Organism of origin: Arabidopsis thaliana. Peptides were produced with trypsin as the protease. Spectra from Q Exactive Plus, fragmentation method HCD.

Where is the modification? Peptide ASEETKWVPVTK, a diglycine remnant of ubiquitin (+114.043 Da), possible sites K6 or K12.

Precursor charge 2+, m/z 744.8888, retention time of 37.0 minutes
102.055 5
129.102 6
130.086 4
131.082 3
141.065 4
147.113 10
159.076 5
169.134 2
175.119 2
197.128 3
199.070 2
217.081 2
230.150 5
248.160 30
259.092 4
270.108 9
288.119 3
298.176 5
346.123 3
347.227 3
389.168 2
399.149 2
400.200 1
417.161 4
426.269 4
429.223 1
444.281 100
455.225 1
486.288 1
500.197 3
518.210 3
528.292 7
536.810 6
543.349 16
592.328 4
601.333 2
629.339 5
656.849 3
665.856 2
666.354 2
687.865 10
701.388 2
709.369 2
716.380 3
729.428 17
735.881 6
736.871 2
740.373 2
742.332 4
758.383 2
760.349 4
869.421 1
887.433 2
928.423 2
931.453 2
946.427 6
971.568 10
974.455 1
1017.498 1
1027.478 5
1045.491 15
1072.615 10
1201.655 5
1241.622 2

Result: site K6, ASEETK(+114.04)WVPVTK. The ions y2 at 248.160, y4 at 444.281 and y6 at 729.428 fit K6 and not K12.

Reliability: firm
What each peak is: 102.055 (immonium E), 129.102 (y1-H2O), 130.086 (y1-NH3), 131.082 (a2), 141.065 (b2-H2O), 147.113 (y1), 159.076 (b2), 169.134 (internal VP-CO), 197.128 (internal VP), 199.070 (internal SE-H2O), 217.081 (internal SE), 230.150 (y2-H2O), 248.160 (y2), 259.092 (internal EE), 270.108 (b3-H2O), 288.119 (b3), 298.176 (internal PVT), 346.123 (internal SEE), 347.227 (y3), 389.168 (a4), 399.149 (b4-H2O), 417.161 (b4), 426.269 (y4-H2O), 429.223 (internal K(+114.04)W), 444.281 (y4), 486.288 (y7++), 500.197 (b5-H2O), 518.210 (b5), 528.292 (y8-NH3++), 536.810 (y8++), 543.349 (y5), 592.328 (y9-H2O++), 601.333 (y9++), 629.339 (internal TK(+114.04)WV), 656.849 (y10-H2O++), 665.856 (y10++), 666.354 (y10++ isotope), 709.369 (y11++), 729.428 (y6), 735.881 (p-H2O++), 742.332 (b6-H2O), 760.349 (b6), 928.423 (b7-H2O), 946.427 (b7), 971.568 (y7), 1017.498 (a8), 1027.478 (b8-H2O), 1045.491 (b8), 1072.615 (y8), 1201.655 (y9), 1241.622 (b10)